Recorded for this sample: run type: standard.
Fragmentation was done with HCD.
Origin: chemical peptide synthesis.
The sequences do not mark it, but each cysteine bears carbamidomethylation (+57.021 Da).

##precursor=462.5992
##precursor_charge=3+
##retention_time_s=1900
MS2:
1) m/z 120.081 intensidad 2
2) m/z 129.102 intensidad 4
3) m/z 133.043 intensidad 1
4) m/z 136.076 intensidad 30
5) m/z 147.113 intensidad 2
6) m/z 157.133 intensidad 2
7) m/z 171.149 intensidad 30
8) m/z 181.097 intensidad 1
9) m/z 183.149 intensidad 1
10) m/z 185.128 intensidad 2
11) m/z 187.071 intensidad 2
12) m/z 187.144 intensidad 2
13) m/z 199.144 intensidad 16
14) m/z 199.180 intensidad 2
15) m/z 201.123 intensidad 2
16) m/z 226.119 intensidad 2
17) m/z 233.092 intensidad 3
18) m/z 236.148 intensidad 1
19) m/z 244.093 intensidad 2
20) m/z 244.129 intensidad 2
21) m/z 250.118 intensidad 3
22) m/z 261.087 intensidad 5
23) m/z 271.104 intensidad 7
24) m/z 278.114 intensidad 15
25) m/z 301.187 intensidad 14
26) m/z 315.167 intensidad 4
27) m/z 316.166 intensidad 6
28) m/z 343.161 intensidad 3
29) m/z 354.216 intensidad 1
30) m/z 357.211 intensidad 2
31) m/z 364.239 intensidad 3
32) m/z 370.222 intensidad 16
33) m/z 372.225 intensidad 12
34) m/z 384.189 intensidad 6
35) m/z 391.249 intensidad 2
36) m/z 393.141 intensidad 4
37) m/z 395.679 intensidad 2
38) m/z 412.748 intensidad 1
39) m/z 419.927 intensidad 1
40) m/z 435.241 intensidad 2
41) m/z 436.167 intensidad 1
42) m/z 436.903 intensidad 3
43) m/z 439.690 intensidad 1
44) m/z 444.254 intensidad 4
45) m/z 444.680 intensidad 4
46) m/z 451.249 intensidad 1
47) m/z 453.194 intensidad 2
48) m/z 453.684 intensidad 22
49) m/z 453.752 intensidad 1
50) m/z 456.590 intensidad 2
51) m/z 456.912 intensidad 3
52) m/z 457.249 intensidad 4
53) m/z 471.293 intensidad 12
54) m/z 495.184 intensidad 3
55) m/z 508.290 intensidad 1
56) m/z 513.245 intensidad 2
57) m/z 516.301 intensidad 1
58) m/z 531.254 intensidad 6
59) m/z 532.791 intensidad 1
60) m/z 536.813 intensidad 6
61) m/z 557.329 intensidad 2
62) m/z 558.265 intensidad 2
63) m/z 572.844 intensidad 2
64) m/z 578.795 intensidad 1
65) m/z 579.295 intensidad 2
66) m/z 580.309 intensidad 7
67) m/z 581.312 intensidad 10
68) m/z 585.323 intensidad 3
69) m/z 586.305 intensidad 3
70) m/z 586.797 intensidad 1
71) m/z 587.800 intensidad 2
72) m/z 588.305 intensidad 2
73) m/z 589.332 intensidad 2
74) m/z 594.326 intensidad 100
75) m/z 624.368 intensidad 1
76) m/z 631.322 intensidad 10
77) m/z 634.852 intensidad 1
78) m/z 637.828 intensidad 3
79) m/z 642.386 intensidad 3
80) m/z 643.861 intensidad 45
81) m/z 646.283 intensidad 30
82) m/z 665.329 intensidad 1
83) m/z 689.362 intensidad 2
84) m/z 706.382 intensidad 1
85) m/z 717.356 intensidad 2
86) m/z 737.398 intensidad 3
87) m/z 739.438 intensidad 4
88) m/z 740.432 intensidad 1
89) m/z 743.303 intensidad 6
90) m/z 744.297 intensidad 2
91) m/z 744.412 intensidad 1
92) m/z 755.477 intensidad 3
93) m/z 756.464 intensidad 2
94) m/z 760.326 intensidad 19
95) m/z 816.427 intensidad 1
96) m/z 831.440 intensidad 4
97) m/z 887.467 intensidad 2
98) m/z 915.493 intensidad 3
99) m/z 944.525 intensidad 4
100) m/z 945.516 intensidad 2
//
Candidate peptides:
1) VVDKLSLCVAPGK - 99%
Modified residues: only the fixed ones; Formula: C61H108N16O18S; Monoisotopic mass: 1384.7748 Da; Mass error: +0.7 ppm; Intensity explained: 49%; Backbone bonds with an ion: 11 of 12; Measured neutral mass: 1384.776 Da
Labelled peaks:
  147.113 y1
  301.187 y3
  372.225 y4
  471.293 y5
  236.148 y5^2
  631.322 y6
  316.166 y6^2
  744.412 y7
  831.440 y8
  944.525 y9
  536.813 y10^2
  594.326 y11^2
  643.861 y12^2
  199.144 b2
  642.386 b6
  915.493 b8
  129.102 y1-H2O
  354.216 y4-H2O
  585.323 y11-H2O^2
  634.852 y12-H2O^2
  624.368 b6-H2O
  171.149 a2
  201.123 LS internal
  226.119 APG internal
  244.129 DK internal
  357.211 DKL internal
  133.043 imm. C(cam)